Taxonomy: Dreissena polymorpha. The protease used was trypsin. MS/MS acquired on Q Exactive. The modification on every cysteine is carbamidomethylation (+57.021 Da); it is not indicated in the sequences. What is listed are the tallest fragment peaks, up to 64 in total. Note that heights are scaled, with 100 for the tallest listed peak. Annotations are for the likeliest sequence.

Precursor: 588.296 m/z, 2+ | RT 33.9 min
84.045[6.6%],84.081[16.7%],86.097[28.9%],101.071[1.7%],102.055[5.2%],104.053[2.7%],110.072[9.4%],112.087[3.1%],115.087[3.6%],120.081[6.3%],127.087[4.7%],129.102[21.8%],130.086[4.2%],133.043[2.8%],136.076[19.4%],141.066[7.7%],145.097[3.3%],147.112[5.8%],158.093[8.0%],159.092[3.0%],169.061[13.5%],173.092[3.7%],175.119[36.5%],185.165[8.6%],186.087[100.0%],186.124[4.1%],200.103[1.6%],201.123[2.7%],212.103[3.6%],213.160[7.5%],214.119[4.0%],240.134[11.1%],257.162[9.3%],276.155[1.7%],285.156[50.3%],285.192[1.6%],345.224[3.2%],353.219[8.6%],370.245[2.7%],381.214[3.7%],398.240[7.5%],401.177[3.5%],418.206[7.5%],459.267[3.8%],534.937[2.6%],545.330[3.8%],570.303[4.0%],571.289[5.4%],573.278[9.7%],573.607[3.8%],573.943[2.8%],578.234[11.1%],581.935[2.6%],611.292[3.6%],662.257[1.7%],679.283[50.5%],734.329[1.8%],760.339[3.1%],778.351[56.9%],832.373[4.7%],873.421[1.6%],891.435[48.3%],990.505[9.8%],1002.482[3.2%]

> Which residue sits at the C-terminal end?
Arginine (R).

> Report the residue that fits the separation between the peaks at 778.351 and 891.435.
The residue mass of leucine or isoleucine (L/I) is 113.084, which matches the gap of 113.084.

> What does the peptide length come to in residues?
Number of residues: 11.

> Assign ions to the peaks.
175.119 (y1+ +R) | 418.206 (y4+ +GAD) | 578.234 (y5+ +C) | 679.283 (y6+ +T) | 778.351 (y7+ +V) | 891.435 (y8+ +L) | 990.505 (y9+ +V) | 186.087 (b2+ +AN) | 285.156 (b3+ +V) | 398.240 (b4+ +L) | 401.177 (y4-NH3+) | 662.257 (y6-NH3+) | 760.339 (y7-H2O+) | 873.421 (y8-H2O+) | 169.061 (b2-NH3+) | 381.214 (b4-NH3+) | 158.093 (a2+) | 257.162 (a3+) | 370.245 (a4+) | 185.165 (int(VL-CO)) | 186.124 (int(NV-CO)) | 201.123 (int(VT)) | 213.160 (int(VL)) | 214.119 (int(NV)) | 86.097 (immonium L/I) | 112.087 (immonium R-NH3) | 133.043 (immonium C(cam))

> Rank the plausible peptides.
#1 ANVLVTCGADR: almost certain